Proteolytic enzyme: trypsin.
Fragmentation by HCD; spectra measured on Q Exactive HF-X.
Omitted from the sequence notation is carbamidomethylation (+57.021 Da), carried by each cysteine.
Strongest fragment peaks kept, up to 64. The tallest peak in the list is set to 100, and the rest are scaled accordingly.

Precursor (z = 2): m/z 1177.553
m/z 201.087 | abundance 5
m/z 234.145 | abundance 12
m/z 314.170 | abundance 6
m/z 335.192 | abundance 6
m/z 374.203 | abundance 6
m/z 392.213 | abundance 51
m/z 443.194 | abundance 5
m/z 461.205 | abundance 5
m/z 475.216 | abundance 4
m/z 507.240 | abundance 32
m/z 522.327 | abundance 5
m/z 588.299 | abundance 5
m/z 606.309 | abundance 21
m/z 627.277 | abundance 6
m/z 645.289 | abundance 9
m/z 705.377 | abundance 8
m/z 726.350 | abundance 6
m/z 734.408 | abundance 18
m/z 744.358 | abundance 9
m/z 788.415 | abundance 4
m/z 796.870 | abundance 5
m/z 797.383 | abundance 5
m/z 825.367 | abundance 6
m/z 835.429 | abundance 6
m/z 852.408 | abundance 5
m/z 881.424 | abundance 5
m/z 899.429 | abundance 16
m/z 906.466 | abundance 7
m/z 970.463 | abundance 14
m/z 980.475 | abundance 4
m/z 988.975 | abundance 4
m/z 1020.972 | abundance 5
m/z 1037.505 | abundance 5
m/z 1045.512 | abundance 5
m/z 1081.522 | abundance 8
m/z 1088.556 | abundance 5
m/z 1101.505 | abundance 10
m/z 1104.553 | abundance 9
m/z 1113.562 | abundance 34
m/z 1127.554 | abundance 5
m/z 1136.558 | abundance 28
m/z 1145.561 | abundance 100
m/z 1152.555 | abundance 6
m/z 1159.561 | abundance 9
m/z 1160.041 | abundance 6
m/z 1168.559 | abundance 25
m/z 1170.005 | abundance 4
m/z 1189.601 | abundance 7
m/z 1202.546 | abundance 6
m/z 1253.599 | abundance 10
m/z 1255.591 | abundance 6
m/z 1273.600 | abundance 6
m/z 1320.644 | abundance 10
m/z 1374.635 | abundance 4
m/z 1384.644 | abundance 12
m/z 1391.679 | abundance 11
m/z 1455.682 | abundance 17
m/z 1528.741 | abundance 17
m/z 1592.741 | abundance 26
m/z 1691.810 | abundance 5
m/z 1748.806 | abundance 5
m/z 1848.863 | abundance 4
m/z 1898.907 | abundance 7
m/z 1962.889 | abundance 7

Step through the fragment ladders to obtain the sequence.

The neutral mass of the precursor (m/z 1177.553, 2+) is 2353.091 Da.

y series, read from the C-terminus, starting from water plus a proton (19.018):
y2 234.145: +215.127 = a mass that would fit K + S
y3 335.192: +101.047 = T
y4 392.213: +57.021 = G
y5 507.240: +115.027 = D
y6 606.309: +99.069 = V
y7 705.377: +99.068 = V
y8 852.408: +147.031 = M(+15.99)
y9 980.475: +128.067 = Q
y10 1081.522: +101.047 = T
y11 1152.555: +71.033 = A
y12 1253.599: +101.044 = T
y13 1384.644: +131.045 = M
y14 1455.682: +71.038 = A
y15 1592.741: +137.059 = H
y16 1691.810: +99.069 = V
Remainder from the last y ion to MH+: 662.29 = a gap of unknown composition

Take a proton (1.007) as the start and read the b series from the N-terminus:
b2 201.087: +200.080 = a mass that would fit A + E
b3 314.170: +113.083 = L/I
b4 461.205: +147.035 = M(+15.99)
b? 899.429: +438.224 = a gap of unknown composition
b? 970.463: +71.034 = A
b? 1101.505: +131.042 = M
b? 1202.546: +101.041 = T
b? 1273.600: +71.054 = A
b? 1374.635: +101.035 = T
b? 1748.806: +374.171 = a gap of unknown composition
b? 1962.889: +214.083 = a mass that would fit D + V

Across the two ladders, b 461.205 to the complement of y 1691.810: 202.09 = a mass that would fit A + M, or T + T

Combined: <200.080>LM[+15.9949]<202.09>VHAMTATQM[+15.9949]VVDGT<215.127>. These steps give only the mass of each gap. Each L may be isoleucine.

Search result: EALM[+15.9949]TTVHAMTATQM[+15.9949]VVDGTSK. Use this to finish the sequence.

- EA: calculated 200.080, observed 200.080
- TT: calculated 202.095, observed 202.09
- SK: calculated 215.127, observed 215.127
The whole peptide comes to 2353.096 Da, against 2353.091 measured.

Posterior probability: 0.99
Matched peaks: {"prec-64^2": 1145.561, "y4": 392.213, "y5": 507.240, "y15": 1592.741, "prec-18^2": 1168.559, "y6": 606.309, "y14": 1455.682, "y15-64": 1528.741, "b8": 899.429, "b9": 970.463, "y13": 1384.644, "y2": 234.145, "y14-64": 1391.679, "b10": 1101.505, "y12": 1253.599, "y13-64": 1320.644, "b6-18": 645.289, "b7-18": 744.358, "y10": 1081.522, "y7": 705.377, "b18-64": 1898.907, "y12-64": 1189.601, "b9-64": 906.466, "b18": 1962.889, "y4-18": 374.203, "y11": 1152.555, "b3": 314.170, "b8-64": 835.429, "b12-18": 1255.591, "b11": 1202.546, "b12": 1273.600, "b15^2": 825.367, "y3": 335.192, "b4-18": 443.194, "y8": 852.408, "y16": 1691.810, "y6-18": 588.299, "y11-64": 1088.556, "b16": 1748.806, "y15^2": 796.870, "y19^2": 1020.972, "b10-64": 1037.505, "b4": 461.205, "b8-18": 881.424, "b2": 201.087, "y19-64^2": 988.975, "y8-64": 788.415, "b13": 1374.635, "y9": 980.475}